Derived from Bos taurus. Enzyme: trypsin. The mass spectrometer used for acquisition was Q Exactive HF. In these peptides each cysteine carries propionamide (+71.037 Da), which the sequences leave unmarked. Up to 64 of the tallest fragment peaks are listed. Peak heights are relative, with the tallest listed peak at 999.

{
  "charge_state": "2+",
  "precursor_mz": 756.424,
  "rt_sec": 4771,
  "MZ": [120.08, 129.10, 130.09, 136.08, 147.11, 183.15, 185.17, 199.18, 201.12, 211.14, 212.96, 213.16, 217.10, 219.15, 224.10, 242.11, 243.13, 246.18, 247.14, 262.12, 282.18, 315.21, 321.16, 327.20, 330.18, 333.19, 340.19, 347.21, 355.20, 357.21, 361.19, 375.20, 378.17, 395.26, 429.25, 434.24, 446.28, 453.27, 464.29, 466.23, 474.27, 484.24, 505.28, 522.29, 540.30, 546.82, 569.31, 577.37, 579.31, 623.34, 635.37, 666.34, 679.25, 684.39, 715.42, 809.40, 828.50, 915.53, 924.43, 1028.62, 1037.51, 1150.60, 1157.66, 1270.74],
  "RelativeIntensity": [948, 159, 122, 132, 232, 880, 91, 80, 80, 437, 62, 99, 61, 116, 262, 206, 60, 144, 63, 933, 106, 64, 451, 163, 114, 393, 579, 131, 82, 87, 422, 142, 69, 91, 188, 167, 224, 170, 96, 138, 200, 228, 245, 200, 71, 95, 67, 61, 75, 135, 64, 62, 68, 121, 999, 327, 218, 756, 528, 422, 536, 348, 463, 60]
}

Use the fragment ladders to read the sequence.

A neutral mass of 1510.833 Da follows from the precursor at m/z 756.424 with charge 2+.

y ions, from the C-terminus, starting at water plus a proton (19.018):
y1 147.11: +128.09 = K
y2 321.16: +174.05 = C(+71.04)
y3 434.24: +113.08 = L/I
y4 505.28: +71.04 = A
y6 715.42: +210.14 = perhaps L/I + P (order unknown)
y7 828.50: +113.08 = L/I
y8 915.53: +87.03 = S
y9 1028.62: +113.09 = L/I
y10 1157.66: +129.04 = E
y11 1270.74: +113.08 = L/I
The gap from the last y ion to the whole peptide (MH+) is 241.10, which corresponds to residues not identified by this step

b ions read from the N-terminal end; the starting point is a proton (1.007):
b 242.11: +241.10 = residues not identified by this step
b 355.20: +113.09 = L/I
b 484.24: +129.04 = E

Putting the steps together: [gap 241.10]LELSL[gap 210.14]ALCK. This is not a full sequence. L = Leu or Ile.

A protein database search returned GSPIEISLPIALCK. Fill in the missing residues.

- GSP: calculated 241.106, observed 241.10
- PI: calculated 210.137, observed 210.14
Whole peptide: calculated 1510.843 Da, measured 1510.833.

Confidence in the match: probable
Peak labels: 129.10 y1-H2O | 130.09 y1-NH3 | 147.11 y1 | 224.10 b3-H2O | 242.11 b3 | 282.18 internal PIA | 321.16 y2 | 327.20 a4 | 340.19 internal PIE | 355.20 b4 | 395.26 internal LPIA | 434.24 y3 | 453.27 internal PIEI | 466.23 b5-H2O | 484.24 b5 | 505.28 y4 | 540.30 internal PIEIS | 569.31 internal PIALC | 579.31 b6-H2O | 666.34 b7-H2O | 684.39 y12 2+ | 715.42 y6 | 828.50 y7 | 915.53 y8 | 1028.62 y9 | 1157.66 y10 | 1270.74 y11
Probably mixed in: GGFVLLDGETFEVK, charge 2, m/z 755.89; its peaks: 246.18 y2 | 262.12 b3 | 361.19 b4 | 474.27 b5 | 522.29 y4 | 623.34 y5 | 809.40 y7 | 924.43 y8 | 1037.51 y9 | 1150.60 y10